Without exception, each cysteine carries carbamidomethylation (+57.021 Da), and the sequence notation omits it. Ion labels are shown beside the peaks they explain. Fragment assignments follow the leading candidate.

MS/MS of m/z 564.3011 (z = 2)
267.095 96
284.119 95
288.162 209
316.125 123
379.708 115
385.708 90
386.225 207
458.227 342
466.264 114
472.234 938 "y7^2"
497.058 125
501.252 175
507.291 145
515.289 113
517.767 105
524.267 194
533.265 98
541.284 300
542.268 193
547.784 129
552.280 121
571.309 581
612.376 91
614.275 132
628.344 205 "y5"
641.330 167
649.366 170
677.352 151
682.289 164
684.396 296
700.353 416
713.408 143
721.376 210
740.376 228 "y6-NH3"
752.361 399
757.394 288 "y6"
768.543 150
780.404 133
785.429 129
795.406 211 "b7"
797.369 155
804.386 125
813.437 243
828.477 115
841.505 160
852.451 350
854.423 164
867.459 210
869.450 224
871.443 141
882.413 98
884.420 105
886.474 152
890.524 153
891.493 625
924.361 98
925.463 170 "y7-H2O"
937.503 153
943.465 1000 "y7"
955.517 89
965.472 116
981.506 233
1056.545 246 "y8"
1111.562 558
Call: AIWEVVN[-17.0265]WK (confidence 65%)

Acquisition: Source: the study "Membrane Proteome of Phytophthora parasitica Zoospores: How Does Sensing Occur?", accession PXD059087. The sample is from Phytophthora nicotianae. The digestion used trypsin. Spectra from timsTOF Pro.